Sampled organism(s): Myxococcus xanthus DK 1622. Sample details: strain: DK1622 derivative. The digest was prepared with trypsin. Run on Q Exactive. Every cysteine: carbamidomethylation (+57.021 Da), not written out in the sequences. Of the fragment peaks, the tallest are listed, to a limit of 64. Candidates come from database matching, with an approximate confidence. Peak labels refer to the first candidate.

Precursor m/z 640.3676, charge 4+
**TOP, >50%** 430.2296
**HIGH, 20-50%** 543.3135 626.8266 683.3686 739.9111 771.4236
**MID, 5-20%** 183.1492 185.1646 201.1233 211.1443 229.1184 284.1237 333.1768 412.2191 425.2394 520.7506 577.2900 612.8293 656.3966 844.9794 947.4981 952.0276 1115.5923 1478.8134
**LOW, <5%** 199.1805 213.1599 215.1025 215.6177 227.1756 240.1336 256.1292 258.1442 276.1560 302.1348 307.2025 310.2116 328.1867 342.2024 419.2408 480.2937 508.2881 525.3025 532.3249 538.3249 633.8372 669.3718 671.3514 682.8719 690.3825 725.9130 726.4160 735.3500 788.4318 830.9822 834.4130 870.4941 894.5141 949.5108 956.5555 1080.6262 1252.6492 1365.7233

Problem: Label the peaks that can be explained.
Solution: y2 +EK 276.1560 | y3 +G 333.1768 | y4 +P 430.2296 | y4 2+ 215.6177 | y5 +I 543.3135 | y6 +I 656.3966 | y7 +D 771.4236 | y8 +V 870.4941 | y10 +PL 1080.6262 | b2 +VL 213.1599 | b5 +SAH 508.2881 | b6 +Y 671.3514 | b7 +Y 834.4130 | b8 +L 947.4981 | b10 +PA 1115.5923 | b11 +H 1252.6492 | b11 2+ 626.8266 | b12 +L 1365.7233 | b12 2+ 683.3686 | b13 +I 1478.8134 | b13 2+ 739.9111 | b14 2+ +P 788.4318 | b15 2+ +L 844.9794 | b16 2+ +V 894.5141 | b17 2+ +D 952.0276 | y2-H2O 258.1442 | y4-H2O 412.2191 | y5-H2O 525.3025 | a2 185.1646 | a5 480.2937 | int. LP-CO 183.1492 | int. LI-CO 199.1805 | int. LS 201.1233 | int. LP 211.1443 | int. VD 215.1025 | int. LI 227.1756 | int. DI 229.1184 | int. PGE 284.1237 | int. PLV 310.2116 | int. LVD 328.1867 | int. DII 342.2024 | int. LPAH 419.2408 | int. PLVD 425.2394 | int. PAHLI 532.3249 | int. PLVDI 538.3249

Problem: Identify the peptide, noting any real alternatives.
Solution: VLSAHYYLPAHLIPLVDIIPGEK [firm]

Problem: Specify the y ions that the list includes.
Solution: y2, y3, y4, y5, y6, y7, y8 and y10.

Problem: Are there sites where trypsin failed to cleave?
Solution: Zero.